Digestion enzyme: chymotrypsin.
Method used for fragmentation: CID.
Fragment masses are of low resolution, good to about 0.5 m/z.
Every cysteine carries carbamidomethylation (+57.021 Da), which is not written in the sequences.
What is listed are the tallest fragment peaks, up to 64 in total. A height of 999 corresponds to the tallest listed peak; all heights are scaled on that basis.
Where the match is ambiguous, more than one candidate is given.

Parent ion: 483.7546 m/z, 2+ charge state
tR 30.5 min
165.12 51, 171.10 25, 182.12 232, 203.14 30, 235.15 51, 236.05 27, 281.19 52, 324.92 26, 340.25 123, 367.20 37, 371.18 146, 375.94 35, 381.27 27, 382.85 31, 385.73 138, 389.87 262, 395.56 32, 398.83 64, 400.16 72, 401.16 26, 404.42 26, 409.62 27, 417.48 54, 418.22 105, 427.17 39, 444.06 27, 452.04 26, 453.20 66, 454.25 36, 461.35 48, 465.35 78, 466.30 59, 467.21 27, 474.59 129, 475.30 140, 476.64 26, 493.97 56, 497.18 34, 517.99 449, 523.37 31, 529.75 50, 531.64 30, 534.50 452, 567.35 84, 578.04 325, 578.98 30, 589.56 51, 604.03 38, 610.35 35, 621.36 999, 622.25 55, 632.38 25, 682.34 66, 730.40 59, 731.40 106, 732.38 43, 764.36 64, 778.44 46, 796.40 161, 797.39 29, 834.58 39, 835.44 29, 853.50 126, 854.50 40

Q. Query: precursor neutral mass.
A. 965.495 Da = 2 × (m/z − 1.00728).

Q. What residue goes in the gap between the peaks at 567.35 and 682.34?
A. A gap of 114.99 fits aspartate (D), residue mass 115.03.

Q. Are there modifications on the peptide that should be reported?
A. No, none.

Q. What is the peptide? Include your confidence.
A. LGNDNIHAL
Confidence in the match: secure, 99%
Close rivals: n/a

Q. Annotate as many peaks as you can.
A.
171.10 → b2
203.14 → y2
340.25 → y3
389.87 → y7-H2O++
400.16 → b4
401.16 → b4 iso1
418.22 → b8++ or y8-H2O++
453.20 → y4
474.59 → parent-H2O++
497.18 → b5-NH3
567.35 → y5
610.35 → b6-NH3
682.34 → y6
764.36 → b7
778.44 → y7-H2O
796.40 → y7
797.39 → y7 iso1
853.50 → y8
854.50 → y8 iso1